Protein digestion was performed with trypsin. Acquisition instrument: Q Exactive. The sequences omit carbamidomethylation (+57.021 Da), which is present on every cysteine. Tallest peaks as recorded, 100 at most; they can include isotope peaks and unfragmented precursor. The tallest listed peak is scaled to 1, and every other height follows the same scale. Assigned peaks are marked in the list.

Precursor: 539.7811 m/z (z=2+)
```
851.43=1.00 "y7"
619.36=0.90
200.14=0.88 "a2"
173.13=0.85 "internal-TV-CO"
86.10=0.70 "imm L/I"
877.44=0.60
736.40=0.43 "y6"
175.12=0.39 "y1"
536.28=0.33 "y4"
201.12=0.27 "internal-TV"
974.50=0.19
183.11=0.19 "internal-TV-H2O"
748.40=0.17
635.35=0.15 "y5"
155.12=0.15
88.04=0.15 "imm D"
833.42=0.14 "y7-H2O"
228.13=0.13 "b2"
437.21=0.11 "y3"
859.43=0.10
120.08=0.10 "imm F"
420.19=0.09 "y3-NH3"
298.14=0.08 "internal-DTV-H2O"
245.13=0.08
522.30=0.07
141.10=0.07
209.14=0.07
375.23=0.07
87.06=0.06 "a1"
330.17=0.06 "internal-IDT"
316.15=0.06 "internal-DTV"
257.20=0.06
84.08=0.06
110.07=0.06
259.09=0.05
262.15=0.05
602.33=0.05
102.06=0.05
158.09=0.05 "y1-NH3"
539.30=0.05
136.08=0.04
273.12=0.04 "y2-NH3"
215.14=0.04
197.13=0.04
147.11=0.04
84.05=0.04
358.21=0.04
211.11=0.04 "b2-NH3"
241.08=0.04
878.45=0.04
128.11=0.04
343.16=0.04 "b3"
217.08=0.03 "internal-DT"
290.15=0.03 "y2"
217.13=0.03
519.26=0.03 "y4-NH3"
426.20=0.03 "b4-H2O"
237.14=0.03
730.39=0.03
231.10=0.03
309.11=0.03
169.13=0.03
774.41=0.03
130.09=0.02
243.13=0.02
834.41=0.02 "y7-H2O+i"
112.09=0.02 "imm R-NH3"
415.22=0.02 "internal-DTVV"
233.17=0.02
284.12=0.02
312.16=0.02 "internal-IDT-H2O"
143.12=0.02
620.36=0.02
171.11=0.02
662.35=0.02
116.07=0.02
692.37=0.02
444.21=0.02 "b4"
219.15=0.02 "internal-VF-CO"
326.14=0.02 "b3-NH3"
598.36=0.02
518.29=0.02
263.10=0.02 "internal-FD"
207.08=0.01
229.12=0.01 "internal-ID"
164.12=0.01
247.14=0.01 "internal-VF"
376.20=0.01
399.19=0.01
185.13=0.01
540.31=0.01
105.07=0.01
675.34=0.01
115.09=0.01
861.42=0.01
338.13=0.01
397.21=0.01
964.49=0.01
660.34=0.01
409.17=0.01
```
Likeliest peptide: NIDTVVFDR (99%)
Elemental formula: C47H75N13O16
Error: +2.0 ppm
Explained intensity: 63%
Bond coverage: 7 of 8
Measured neutral mass: 1077.548 Da